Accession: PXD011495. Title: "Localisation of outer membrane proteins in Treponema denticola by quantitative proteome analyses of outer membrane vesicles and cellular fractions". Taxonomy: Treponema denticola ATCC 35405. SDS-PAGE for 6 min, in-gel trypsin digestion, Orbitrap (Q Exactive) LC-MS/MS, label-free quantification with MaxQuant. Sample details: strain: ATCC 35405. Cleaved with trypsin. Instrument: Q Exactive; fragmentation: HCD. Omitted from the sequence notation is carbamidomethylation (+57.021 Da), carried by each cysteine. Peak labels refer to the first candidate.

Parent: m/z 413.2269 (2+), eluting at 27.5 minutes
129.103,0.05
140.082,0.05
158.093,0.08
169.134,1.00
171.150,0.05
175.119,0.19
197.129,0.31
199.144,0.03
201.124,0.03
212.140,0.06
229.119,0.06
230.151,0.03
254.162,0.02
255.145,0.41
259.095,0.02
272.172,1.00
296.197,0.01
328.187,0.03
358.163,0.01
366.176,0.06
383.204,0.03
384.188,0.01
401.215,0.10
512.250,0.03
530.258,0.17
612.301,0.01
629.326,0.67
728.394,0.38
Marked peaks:
- 175.119: y1 +R
- 272.172: y2 +P
- 401.215: y3 +E
- 530.258: y4 +E
- 629.326: y5 +V
- 728.394: y6 +V
- 197.129: b2 +PV
- 296.197: b3 +V
- 158.093: y1-NH3
- 254.162: y2-H2O
- 255.145: y2-NH3
- 383.204: y3-H2O
- 384.188: y3-NH3
- 512.250: y4-H2O
- 612.301: y5-NH3
- 169.134: a2
- 171.150: VV-CO internal
- 199.144: VV internal
- 201.124: VE-CO internal
- 229.119: VE internal
- 259.095: EE internal
- 328.187: VVE internal
- 358.163: VEE internal
Proposed peptide: PVVEEPR
Confidence: confident, 99%
Molecular formula: C36H60N10O12
Error: +0.0 ppm
Measured neutral mass: 824.439 Da
Residues whose order the peaks leave open: none